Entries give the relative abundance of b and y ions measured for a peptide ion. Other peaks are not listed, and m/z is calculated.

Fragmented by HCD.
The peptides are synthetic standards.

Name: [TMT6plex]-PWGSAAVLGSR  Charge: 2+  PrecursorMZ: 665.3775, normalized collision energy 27
(1155.636,235) <b10>;(1011.582,388) <b8>;(1003.532,306) <y10>;
(898.498,623) <b7>;(817.453,482) <y9>;(799.430,517) <b6>;
(728.393,176) <b5>;(673.399,129) <y7>;(657.356,447) <b4>;
(602.362,176) <y6>;(570.324,247) <b3>;(513.302,505) <b2>;
(432.257,129) <y4>;(319.172,223) <y3>;(175.119,999) <y1>

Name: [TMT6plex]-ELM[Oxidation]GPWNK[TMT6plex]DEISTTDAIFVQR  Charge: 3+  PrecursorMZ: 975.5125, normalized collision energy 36
(1379.717,330) <y12>;(1250.674,100) <y11>;(1188.611,60) <b17 2+>;
(1137.590,480) <y10>;(1132.069,170) <b16 2+>;(1096.551,250) <b15 2+>;
(1050.558,90) <y9>;(983.526,70) <y15 2+>;(949.510,110) <y8>;
(926.504,200) <y14 2+>;(848.462,250) <y7>;(837.932,270) <b10 2+>;
(773.406,180) <b5>;(733.436,999) <y6>;(715.897,80) <b8 2+>;
(676.354,60) <b4>;(619.332,90) <b3>;(549.314,190) <y4>;
(472.297,350) <b2>;(402.246,90) <y3>;(359.213,629) <b1>;
(303.178,60) <y2>;(175.119,440) <y1>

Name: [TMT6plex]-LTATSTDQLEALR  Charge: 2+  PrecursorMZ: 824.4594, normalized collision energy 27
(1473.800,80) <b12>;(1360.716,70) <b11>;(1305.664,380) <y12>;
(1289.679,140) <b10>;(1204.617,150) <y11>;(1160.636,50) <b9>;
(1133.580,150) <y10>;(1047.552,100) <b8>;(1032.532,120) <y9>;
(945.500,50) <y8>;(919.493,719) <b7>;(844.452,60) <y7>;
(804.466,90) <b6>;(729.425,999) <y6>;(703.419,90) <b5>;
(616.387,220) <b4>;(601.367,40) <y5>;(515.339,280) <b3>;
(488.283,60) <y4>;(444.302,350) <b2>;(359.240,450) <y3>;
(343.254,949) <b1>;(288.203,50) <y2>;(175.119,500) <y1>

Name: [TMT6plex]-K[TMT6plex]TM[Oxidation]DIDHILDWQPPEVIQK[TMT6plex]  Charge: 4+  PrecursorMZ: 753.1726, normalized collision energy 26
(1178.649,10) <b6>;(1039.635,300) <y7>;(986.024,579) <b12 2+>;
(942.582,120) <y6>;(921.995,110) <b11 2+>;(845.529,20) <y5>;
(828.955,150) <b10 2+>;(798.424,30) <b16 3+>;(771.442,50) <b9 2+>;
(765.401,40) <b15 3+>;(716.487,30) <y4>;(714.900,50) <b8 2+>;
(690.036,80) <b13 3+>;(658.358,170) <b7 2+>;(657.685,420) <b12 3+>;
(617.418,80) <y3>;(614.999,70) <b11 3+>;(589.828,20) <b6 2+>;
(552.973,120) <b10 3+>;(520.321,999) <y7 2+>;(514.630,20) <b9 3+>;
(504.334,80) <y2>;(476.936,10) <b8 3+>;(471.795,20) <y6 2+>;
(376.276,30) <y1>

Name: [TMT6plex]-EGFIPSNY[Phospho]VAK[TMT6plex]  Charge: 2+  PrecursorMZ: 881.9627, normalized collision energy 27
(1404.713,50) <y10>;(1387.650,50) <b10>;(1316.613,20) <b9>;
(1217.544,20) <b8>;(1200.623,80) <y8>;(1087.539,739) <y7>;
(990.486,40) <y6>;(974.514,20) <b7>;(903.454,10) <y5>;
(860.472,50) <b6>;(789.411,20) <y4>;(676.387,999) <b4>;
(563.303,240) <b3>;(546.381,40) <y3>;(544.273,30) <y7 2+>;
(447.313,70) <y2>;(416.234,40) <b2>;(376.276,170) <y1>;
(359.213,140) <b1>

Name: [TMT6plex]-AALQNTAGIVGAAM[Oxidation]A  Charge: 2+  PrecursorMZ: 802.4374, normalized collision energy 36
(1296.747,70) <b12>;(1225.710,110) <b11>;(1168.689,120) <b10>;
(1069.620,390) <b9>;(956.536,999) <b8>;(899.515,230) <b7>;
(828.478,200) <b6>;(727.430,230) <b5>;(613.387,280) <b4>;
(485.328,210) <b3>;(436.186,40) <y5>;(379.165,30) <y4>;
(372.244,150) <b2>;(308.127,220) <y3>;(301.207,110) <b1>;
(237.090,410) <y2>

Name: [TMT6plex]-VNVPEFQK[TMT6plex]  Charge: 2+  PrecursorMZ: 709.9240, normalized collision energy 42
(1090.609,30) <y7>;(976.567,30) <y6>;(915.514,20) <b6>;
(877.498,300) <y5>;(780.445,30) <y4>;(768.445,50) <b5>;
(651.403,150) <y3>;(542.350,220) <b3>;(504.334,130) <y2>;
(443.282,999) <b2>;(376.276,270) <y1>;(329.239,400) <b1>

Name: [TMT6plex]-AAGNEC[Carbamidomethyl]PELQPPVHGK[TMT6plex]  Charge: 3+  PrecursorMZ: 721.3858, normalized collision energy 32
(1330.768,10) <y10>;(1299.620,240) <b10>;(1171.562,130) <b9>;
(1104.673,10) <y8>;(1058.477,200) <b8>;(991.589,20) <y7>;
(863.530,539) <y6>;(832.382,460) <b6>;(766.477,200) <y5>;
(672.351,150) <b5>;(669.424,50) <y4>;(665.888,30) <y10 2+>;
(570.356,160) <y3>;(552.840,20) <y8 2+>;(543.309,50) <b4>;
(433.297,170) <y2>;(432.269,999) <y6 2+>;(429.266,20) <b3>;
(383.742,90) <y5 2+>;(376.276,40) <y1>;(372.244,30) <b2>;
(335.216,20) <y4 2+>;(301.207,30) <b1>;(285.682,90) <y3 2+>

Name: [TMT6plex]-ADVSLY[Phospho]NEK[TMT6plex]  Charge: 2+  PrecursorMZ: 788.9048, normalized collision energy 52
(715.419,30) <b5>;(619.361,30) <y3>;(602.335,210) <b4>;
(515.303,170) <b3>;(505.318,40) <y2>;(416.234,999) <b2>;
(376.276,130) <y1>;(301.207,210) <b1>

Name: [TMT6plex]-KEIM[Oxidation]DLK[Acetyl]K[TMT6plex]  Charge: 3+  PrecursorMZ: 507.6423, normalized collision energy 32
(975.538,40) <b6>;(921.528,20) <y5>;(862.454,160) <b5>;
(774.492,250) <y4>;(747.427,60) <b4>;(659.465,120) <y3>;
(600.392,460) <b3>;(546.381,999) <y2>;(517.810,10) <y6 2+>;
(487.308,519) <b2>;(461.267,70) <y5 2+>;(431.731,150) <b5 2+>;
(387.750,10) <y4 2+>;(376.276,819) <y1>;(374.217,120) <b4 2+>;
(330.236,50) <y3 2+>;(300.700,20) <b3 2+>;(273.694,150) <y2 2+>

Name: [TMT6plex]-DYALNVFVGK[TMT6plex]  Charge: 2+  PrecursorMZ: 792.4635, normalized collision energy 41
(1239.730,10) <y9>;(1151.630,30) <b8>;(1076.667,30) <y8>;
(1052.561,120) <b7>;(1005.629,50) <y7>;(905.493,290) <b6>;
(892.545,110) <y6>;(806.425,859) <b5>;(692.382,480) <b4>;
(679.434,370) <y4>;(579.298,919) <b3>;(532.366,330) <y3>;
(508.260,719) <b2>;(433.297,649) <y2>;(376.276,230) <y1>;
(345.197,999) <b1>

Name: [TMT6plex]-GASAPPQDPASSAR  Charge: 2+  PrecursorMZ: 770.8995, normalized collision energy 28
(1183.570,10) <y12>;(1096.538,10) <y11>;(1025.501,110) <y10>;
(953.489,460) <b8>;(838.462,20) <b7>;(613.351,20) <b5>;
(588.310,999) <y6>;(516.298,320) <b4>;(513.254,30) <y10 2+>;
(445.261,60) <b3>;(358.229,40) <b2>;(287.192,20) <b1>;
(175.119,30) <y1>

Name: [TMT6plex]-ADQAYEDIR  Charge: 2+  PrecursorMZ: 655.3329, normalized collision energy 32
(1135.547,30) <b8>;(1022.463,699) <b7>;(1009.458,30) <y8>;
(907.436,60) <b6>;(894.432,80) <y7>;(778.393,50) <b5>;
(766.373,10) <y6>;(615.330,90) <b4>;(544.293,50) <b3>;
(416.234,150) <b2>;(403.230,30) <y3>;(301.207,30) <b1>;
(288.203,999) <y2>;(175.119,140) <y1>